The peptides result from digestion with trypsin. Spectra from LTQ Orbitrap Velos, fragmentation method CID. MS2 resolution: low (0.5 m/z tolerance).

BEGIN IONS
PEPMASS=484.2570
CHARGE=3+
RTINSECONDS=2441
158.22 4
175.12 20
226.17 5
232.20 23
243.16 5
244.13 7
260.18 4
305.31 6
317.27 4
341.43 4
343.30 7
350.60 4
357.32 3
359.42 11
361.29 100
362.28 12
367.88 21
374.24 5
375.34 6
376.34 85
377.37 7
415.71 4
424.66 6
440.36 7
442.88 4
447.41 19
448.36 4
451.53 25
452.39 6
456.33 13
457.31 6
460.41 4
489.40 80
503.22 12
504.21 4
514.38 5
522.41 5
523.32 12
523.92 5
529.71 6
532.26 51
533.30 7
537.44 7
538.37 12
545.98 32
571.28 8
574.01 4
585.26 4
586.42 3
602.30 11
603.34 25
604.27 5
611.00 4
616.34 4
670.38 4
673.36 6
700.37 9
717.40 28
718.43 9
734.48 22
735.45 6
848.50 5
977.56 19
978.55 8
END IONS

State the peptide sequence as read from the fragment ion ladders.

The precursor has m/z 484.2570 and charge 3+, which gives a neutral mass of 1449.749 Da.

The y ions, taken from the C-terminus, build up from water plus a proton (19.018):
y1 175.12: +156.10 = R
y2 232.20: +57.08 = G
y3 361.29: +129.09 = E
y5 603.34: +242.05 = maybe E + L/I, or N + Q; order not shown
y6 717.40: +114.06 = N
Mass difference, last y ion to MH+: 733.36 = a gap (residues unknown)

With a proton (1.007) as the starting point, the b ladder from the N-terminus reads:
b1 376.34: +375.33 = A with the terminal +304.21
b? 532.26: +155.92 = maybe R, or G + V; order not shown
b? 734.48: +202.22 = maybe A + M, or D + S, or T + T; order not shown
b? 848.50: +114.02 = N
b? 977.56: +129.06 = E

Joining the ladders at b 977.56 and y 361.29: 112.91 = L/I

Sequence with mass gaps: (itraq8)-A<gap 155.92><gap 202.22>NELEGR. L is written for L/I.

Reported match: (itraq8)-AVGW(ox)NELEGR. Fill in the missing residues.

155.92 = VG (calculated 156.090)
202.22 = W(ox) (calculated 202.074)
The peptide's calculated mass is 1449.752 Da.

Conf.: strong
Ions assigned: 361.29 [y3], 376.34 [b1], 489.40 [b6^2], 532.26 [b3], 545.98 [b7^2], 717.40 [y6], 603.34 [y5], 232.20 [y2], 734.48 [b4], 367.88 [b4^2], 175.12 [y1], 977.56 [b6], 447.41 [a2], 456.33 [y4-18], 538.37 [y9^2], 362.28 [y3 isotope], 359.42 [y6^2], 700.37 [y6-17], 718.43 [y6 isotope], 978.55 [b6 isotope], 377.37 [b1 isotope], 533.30 [b3 isotope], 343.30 [y3-18], 735.45 [b4 isotope], 604.27 [y5 isotope], 848.50 [b5], 514.38 [b3-18], 460.41 [y7^2]